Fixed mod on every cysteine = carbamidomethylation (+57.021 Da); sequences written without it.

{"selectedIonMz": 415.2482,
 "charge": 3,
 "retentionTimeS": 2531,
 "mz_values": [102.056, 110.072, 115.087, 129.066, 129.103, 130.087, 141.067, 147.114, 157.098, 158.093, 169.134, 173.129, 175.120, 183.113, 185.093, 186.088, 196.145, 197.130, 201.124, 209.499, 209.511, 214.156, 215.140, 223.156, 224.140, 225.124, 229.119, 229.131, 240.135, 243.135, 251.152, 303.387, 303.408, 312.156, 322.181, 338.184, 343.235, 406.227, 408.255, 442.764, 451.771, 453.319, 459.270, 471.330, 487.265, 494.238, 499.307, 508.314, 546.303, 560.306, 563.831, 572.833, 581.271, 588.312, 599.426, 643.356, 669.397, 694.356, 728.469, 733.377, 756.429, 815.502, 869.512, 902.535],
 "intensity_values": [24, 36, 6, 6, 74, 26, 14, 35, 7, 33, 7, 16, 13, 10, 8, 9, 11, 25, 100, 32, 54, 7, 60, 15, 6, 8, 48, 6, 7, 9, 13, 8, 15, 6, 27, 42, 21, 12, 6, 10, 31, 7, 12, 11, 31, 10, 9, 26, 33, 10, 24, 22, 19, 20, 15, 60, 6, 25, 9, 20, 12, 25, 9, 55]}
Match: VEISSEKKPVK - 99%
Mods: none
Elemental formula: C55H98N14O18
Monoisotopic mass: 1242.7184 Da
Error: +3.5 ppm
Intensity explained: 42%
Observed mass: 1242.723 Da
Residues the ladder does not order: P9-V10
Peak labels: E immonium = 102.06, y1-18 = 129.10, y1-17 = 130.09, y1 = 147.11, a2 = 201.12, b2 = 229.12, y3 = 343.24, y7^2 = 408.26, y8-18^2 = 442.76, y8^2 = 451.77, y4-18 = 453.32, y4 = 471.33, y9-18^2 = 499.31, y9^2 = 508.31, y10-18^2 = 563.83, y10^2 = 572.83, y5 = 599.43, y6 = 728.47, y7 = 815.50, y8 = 902.54

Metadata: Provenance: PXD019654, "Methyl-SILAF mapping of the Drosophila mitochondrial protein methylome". In terms of species, the sample is from Drosophila melanogaster. Digested with trypsin. Note that fragmentation was by HCD.